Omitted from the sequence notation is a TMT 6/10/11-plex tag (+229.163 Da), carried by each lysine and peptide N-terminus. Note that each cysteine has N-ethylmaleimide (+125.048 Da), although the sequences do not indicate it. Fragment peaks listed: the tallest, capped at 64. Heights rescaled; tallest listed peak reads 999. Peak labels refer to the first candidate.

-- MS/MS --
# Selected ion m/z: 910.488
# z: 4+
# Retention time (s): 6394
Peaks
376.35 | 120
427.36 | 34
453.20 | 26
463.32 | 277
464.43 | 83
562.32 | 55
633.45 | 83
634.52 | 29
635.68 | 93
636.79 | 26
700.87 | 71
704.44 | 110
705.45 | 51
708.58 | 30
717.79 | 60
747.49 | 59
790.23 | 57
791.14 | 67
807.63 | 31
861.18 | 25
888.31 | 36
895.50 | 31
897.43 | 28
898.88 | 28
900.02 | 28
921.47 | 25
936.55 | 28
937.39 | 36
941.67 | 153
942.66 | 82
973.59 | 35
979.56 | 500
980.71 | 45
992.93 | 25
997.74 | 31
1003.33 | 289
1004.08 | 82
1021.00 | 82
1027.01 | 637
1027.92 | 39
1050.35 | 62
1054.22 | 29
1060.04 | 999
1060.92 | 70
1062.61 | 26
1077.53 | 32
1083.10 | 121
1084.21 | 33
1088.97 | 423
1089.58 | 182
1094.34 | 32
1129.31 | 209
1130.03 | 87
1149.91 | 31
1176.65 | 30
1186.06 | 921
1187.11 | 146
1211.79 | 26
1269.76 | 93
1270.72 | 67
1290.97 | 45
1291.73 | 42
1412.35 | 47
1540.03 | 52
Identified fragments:
y1	376.35
y2	463.32
y3	562.32
y4	633.45
y5	704.44
y10	1269.76
y10(2+)	635.68
b18(2+)	1129.31
b19(2+)	1186.06
b19-H2O(2+)	1176.65
y2 isotope	464.43
y4 isotope	634.52
y5 isotope	705.45
y10 isotope	1270.72
Proposed peptide: EVESVTPEHCIFASNTSALPINQIAAVSK
Confidence: very strong
Explained intensity: 30% | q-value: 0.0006 | Species: Mus musculus | Precursor neutral mass: 3637.923 Da | Stretches of unproven order: E1-A18, P20-I24

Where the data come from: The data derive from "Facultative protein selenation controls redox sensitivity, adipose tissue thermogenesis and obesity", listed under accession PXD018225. The sample originates from Mus musculus. Digestion was done with trypsin. The measurements used LTQ Orbitrap Velos as the mass spectrometer and CID for fragmentation. MS2 resolution: low (0.5 m/z tolerance).